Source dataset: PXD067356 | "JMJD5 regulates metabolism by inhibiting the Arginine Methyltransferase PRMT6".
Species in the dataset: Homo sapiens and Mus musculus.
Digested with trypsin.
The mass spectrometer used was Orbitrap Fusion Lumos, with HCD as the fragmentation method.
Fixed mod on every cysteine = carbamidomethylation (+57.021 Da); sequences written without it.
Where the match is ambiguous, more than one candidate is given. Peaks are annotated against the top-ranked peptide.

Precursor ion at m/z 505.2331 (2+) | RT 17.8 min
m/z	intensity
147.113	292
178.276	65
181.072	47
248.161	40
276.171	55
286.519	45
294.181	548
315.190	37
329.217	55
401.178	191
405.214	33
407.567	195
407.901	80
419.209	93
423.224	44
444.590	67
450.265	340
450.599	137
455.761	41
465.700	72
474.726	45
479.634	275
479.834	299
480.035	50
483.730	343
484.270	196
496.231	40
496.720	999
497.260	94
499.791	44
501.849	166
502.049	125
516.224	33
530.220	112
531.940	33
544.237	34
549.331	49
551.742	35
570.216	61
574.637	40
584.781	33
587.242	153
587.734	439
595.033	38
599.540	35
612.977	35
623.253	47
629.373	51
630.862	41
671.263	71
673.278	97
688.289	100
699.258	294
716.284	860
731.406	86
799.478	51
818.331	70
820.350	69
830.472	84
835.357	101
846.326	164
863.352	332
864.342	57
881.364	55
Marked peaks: [(147.11, "y_1+ +K"), (294.18, "y_2+ +F"), (423.22, "y_3+ +E"), (419.21, "y_6++ +REE"), (587.24, "b_4+"), (716.28, "b_5+ +E"), (863.35, "b_6+ +F"), (276.17, "y_2-H2O+"), (405.21, "y_3-H2O+"), (570.22, "b_4-NH3+"), (699.26, "b_5-NH3+"), (846.33, "b_6-NH3+"), (688.29, "a_5+"), (835.36, "a_6+"), (496.23, "precursor-H2O++"), (496.72, "precursor-NH3++"), (544.24, "int. REEE")]
Ranking:
  [+43.0058]-EREEEFK | 75%
  anything else | 25%
Observed mass: 1008.452 Da